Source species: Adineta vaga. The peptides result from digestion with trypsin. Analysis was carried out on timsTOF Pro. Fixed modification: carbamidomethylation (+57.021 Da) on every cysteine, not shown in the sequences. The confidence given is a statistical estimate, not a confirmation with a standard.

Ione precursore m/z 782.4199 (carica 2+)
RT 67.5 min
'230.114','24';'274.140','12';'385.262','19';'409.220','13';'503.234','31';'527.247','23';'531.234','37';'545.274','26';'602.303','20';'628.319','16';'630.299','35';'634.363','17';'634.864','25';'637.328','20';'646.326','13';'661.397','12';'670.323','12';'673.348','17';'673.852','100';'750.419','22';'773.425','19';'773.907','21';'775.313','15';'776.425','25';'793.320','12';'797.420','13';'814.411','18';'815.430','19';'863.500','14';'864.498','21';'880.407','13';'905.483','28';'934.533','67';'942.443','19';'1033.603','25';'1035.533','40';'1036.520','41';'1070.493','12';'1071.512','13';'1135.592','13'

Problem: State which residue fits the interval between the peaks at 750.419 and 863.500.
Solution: gap=113.081; residue=leucine or isoleucine (L/I); residue mass=113.084

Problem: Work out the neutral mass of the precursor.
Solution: 1562.825 Da, which is the difference m/z − 1.00728 multiplied by 2.

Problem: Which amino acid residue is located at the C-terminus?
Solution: R (arginine).

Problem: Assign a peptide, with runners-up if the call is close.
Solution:
* (pyro)-QANPHVALLIDAYR (0.99)

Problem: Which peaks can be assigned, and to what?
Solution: 409.220 [y3] | 637.328 [y5] | 750.419 [y6] | 863.500 [y7] | 934.533 [y8] | 1033.603 [y9] | 634.363 [y11(2+)] | 531.234 [b5] | 630.299 [b6] | 814.411 [b8] | 503.234 [a5] | 602.303 [a6] | 773.425 [p-18(2+)] | 773.907 [p-17(2+)] | 634.864 [y11(2+) 13C]

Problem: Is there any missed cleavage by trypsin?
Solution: Missed sites: 0.

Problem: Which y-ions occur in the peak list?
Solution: y3, y5, y6, y7, y8, y9 and y11.

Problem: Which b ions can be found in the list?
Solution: b5, b6 and b8.

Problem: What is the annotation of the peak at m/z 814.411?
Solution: Ion: b8. m/z: 814.411. Corresponds to the first 8 residues (QANPHVAL), charge 1+.